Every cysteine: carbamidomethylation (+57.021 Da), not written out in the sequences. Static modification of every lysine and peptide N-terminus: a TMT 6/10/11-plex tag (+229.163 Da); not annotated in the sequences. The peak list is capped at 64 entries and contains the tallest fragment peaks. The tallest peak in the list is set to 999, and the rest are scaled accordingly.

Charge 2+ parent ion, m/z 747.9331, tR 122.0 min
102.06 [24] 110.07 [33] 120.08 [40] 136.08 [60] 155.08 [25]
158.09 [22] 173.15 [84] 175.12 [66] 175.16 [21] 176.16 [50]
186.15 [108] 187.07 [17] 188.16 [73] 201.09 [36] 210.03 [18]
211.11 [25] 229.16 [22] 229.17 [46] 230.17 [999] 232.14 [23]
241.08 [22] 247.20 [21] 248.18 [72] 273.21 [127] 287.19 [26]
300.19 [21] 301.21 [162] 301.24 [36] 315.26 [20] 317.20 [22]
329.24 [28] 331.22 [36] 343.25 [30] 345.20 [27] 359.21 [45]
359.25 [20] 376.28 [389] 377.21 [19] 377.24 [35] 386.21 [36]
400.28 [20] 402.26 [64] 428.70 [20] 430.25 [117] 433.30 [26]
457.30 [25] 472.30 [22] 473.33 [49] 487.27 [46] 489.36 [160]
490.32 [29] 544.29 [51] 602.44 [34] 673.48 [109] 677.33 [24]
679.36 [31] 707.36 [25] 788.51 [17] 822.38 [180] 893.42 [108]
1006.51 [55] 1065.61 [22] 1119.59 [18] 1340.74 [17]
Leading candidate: AEGGYDAILK
P(correct): 0.99
Explained intensity: 67%
Bond coverage: 9 of 9
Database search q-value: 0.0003
From protein: glutamine synthetase (GLN5, R1CBX4)
Species: Emiliania huxleyi
Residues the ladder does not order: none
Peak assignments: immonium E 102.06, immonium Y 136.08, internal EG 187.07, intact tag 230.17, a1 273.21, b1 301.21, y1-NH3 359.25, y1 376.28, a2 402.26, b2 430.25, b3 487.27, y2 489.36, b4 544.29, y3 602.44, y4 673.48, a5 679.36, b5 707.36, y5 788.51, b6 822.38, b7 893.42, b8 1006.51, y8 1065.61, b9 1119.59

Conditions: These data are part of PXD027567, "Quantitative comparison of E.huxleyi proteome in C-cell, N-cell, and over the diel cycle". The sample originates from Emiliania huxleyi. Cleaved with trypsin. Peptides were fragmented with HCD and the spectra were recorded on Q Exactive HF.